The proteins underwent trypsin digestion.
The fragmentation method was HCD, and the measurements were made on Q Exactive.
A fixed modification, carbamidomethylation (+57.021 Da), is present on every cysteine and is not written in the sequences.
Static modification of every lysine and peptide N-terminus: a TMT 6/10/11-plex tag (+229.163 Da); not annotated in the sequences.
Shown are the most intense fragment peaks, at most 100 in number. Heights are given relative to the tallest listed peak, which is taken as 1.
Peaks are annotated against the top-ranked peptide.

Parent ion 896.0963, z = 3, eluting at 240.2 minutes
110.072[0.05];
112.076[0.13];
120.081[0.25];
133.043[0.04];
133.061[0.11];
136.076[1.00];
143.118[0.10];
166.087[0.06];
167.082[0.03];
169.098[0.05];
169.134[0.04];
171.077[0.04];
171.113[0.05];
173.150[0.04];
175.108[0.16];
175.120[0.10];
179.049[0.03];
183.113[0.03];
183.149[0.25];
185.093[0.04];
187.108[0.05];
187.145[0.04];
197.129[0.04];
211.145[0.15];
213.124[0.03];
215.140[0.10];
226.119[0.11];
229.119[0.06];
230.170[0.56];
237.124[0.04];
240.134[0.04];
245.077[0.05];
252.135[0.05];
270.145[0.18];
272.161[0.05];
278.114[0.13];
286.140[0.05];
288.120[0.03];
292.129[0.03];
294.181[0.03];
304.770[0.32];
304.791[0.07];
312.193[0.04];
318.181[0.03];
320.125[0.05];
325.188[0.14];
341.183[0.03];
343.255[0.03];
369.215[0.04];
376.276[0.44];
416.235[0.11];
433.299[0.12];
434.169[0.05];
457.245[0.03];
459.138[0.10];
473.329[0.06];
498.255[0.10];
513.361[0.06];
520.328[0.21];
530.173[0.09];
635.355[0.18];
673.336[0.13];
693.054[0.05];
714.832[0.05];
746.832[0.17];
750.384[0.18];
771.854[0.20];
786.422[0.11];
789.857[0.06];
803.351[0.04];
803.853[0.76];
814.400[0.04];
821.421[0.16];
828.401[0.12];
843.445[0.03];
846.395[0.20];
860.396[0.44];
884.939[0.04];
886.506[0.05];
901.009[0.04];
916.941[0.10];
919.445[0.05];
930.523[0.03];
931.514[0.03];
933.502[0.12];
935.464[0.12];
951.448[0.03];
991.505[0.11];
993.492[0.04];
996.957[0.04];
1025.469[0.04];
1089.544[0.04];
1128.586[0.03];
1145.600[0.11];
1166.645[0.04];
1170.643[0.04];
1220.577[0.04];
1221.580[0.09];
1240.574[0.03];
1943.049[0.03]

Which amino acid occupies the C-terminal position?
Phenylalanine (F)

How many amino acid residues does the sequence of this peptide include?
It has 22 residues.

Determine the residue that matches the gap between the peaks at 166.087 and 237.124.
The difference is 71.037, which corresponds to alanine (A), residue mass 71.037.

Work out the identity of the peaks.
imm H 110.07; imm F 120.08; imm C(cam) 133.04; imm Y 136.08; y1 166.09; cleaved tag 230.17; y2 237.12; int. GIT 272.16; y3-H2O 318.18; b2 416.24; b4 673.34; b11^2 746.83; b5 786.42; b12^2 803.85; b6 843.45; b13^2 860.40; b14^2 916.94; b15^2 996.96; b16^2 1025.47; b8-CH4SO 1089.54; b9 1240.57

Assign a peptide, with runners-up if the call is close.
ADQEIGM(ox)YSHDNIICGITSVAF
Reliability: 99%